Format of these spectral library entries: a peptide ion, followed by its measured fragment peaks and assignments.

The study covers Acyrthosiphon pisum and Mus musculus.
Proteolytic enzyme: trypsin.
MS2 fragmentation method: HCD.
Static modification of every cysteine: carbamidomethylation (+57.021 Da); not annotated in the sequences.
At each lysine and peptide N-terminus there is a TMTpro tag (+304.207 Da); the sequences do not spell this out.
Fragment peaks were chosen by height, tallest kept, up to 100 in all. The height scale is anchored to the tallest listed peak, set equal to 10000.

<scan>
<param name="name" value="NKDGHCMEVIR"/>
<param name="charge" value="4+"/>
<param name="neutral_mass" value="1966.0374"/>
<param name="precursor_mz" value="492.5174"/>
<mz>110.071 112.087 115.087 116.016 119.049 120.081 136.076 158.092 159.092 167.093 175.119 183.092 187.087 195.088 216.080 223.108 228.145 230.170 240.048 257.075 258.124 269.680 271.177 288.203 293.167 296.106 305.215 307.164 328.209 356.204 378.229 382.220 387.271 387.560 388.289 393.250 399.246 410.215 410.568 421.121 426.284 427.241 431.573 440.904 444.268 451.320 464.324 472.726 483.298 483.797 484.263 496.263 498.305 501.237 511.808 512.308 516.314 520.342 527.599 538.352 548.336 553.284 566.840 568.298 579.798 580.837 585.326 604.312 604.648 613.321 616.297 622.342 630.348 644.293 647.355 656.363 657.369 682.342 683.346 683.403 701.415 745.356 746.359 773.351 774.354 807.385 810.464 811.467 828.908 829.413 861.447 862.450 867.488 868.491 908.420 909.423 937.418 944.442 1001.466 1116.492</mz>
<intensity>4175 268 203 819 575 415 10000 288 4373 379 1694 270 1200 464 210 319 260 1046 404 235 208 268 303 501 888 684 1031 673 235 1270 618 220 605 254 546 239 2119 320 204 384 260 4773 363 208 955 5034 235 297 214 1627 289 252 236 209 260 2749 1077 258 206 8882 284 1099 408 228 206 760 2343 245 391 3357 399 305 372 817 1874 206 221 2566 2783 381 3372 1248 1775 1930 2815 3157 207 285 283 649 431 515 196 251 427 975 329 238 482 314</intensity>
<ann>"imm(H)" "imm(R-NH3)" "" "" "" "" "" "y1-NH3" "" "" "y1" "" "" "" "" "" "" "" "" "" "" "" "y2-NH3" "y2" "" "" "tag ion" "" "" "" "" "" "y3" "b5³⁺" "" "" "" "" "" "int(CME)" "b2²⁺" "" "" "b6³⁺" "" "" "" "y7²⁺" "" "b3²⁺" "" "" "y4-H2O" "y8²⁺" "" "b4²⁺" "y4" "" "b8³⁺" "" "" "" "" "" "" "b5²⁺" "" "" "" "" "" "" "" "" "y5" "" "" "" "" "" "" "" "" "" "" "y6" "" "" "" "" "" "" "" "" "" "" "" "y7" "y8" "y9"</ann>
</scan>
Certainty: confident